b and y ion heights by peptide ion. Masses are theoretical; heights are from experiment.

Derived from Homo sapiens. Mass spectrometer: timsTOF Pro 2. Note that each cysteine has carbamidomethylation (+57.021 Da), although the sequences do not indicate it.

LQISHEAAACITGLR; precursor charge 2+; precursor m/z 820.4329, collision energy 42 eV
[
242.150 (32) b2
345.224 (29) y3
355.234 (32) b3
442.266 (25) b4
446.272 (37) y4
559.356 (37) y5
579.325 (82) b5
708.367 (57) b6
719.387 (40) y6
779.405 (44) b7
790.424 (43) y7
850.442 (16) b8
861.461 (67) y8
921.479 (13) b9
932.498 (100) y9
1061.541 (60) y10
1081.510 (14) b10
1198.600 (43) y11
1285.632 (12) y12
1295.641 (27) b12
1398.716 (11) y13
]

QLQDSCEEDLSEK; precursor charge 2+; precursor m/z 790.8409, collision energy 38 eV
[
363.187 (81) y3
370.208 (39) b3
476.271 (53) y4
720.341 (62) y6
732.298 (36) b6
849.384 (36) y7
861.341 (45) b7
1009.414 (68) y8
1096.446 (100) y9
1452.616 (21) y12
]

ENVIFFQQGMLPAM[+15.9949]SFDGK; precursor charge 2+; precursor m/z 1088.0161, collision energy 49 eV
[
319.161 (88) y3
343.161 (100) b3
456.245 (89) b4
700.297 (48) y6
868.387 (26) y8
981.471 (67) y9
1006.499 (62) b8
1063.521 (76) b9
1169.533 (36) y11
1297.592 (16) y12
1404.698 (99) b12
1425.650 (78) y13
]

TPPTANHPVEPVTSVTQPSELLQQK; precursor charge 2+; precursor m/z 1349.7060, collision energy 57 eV
[
516.314 (97) y4
582.288 (67) b6
629.398 (40) y5
719.347 (53) b7
845.473 (100) y7
942.525 (57) y8
1044.511 (58) b10
1270.700 (8) y11
]

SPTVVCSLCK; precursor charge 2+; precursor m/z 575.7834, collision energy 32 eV
[
286.140 (77) b3
307.143 (64) y2
385.208 (69) b4
507.260 (100) y4
667.290 (86) y5
766.359 (80) y6
865.427 (48) y7
966.475 (17) y8
]

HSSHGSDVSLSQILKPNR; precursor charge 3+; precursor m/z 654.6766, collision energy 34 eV
[
386.215 (46) y3
447.689 (33) b9++
449.189 (41) b4
478.288 (56) y8++
506.211 (36) b5
514.310 (49) y4
534.830 (42) y9++
547.747 (33) b11++
611.776 (60) b12++
627.394 (100) y5
668.318 (49) b13++
685.394 (44) y12++
708.270 (29) b7
740.478 (39) y6
807.338 (91) b8
868.536 (24) y7
869.466 (45) y16++
894.370 (35) b9
894.455 (38) b17++
955.568 (34) y8
1068.652 (17) y9
1094.486 (77) b11
1222.545 (23) b12
]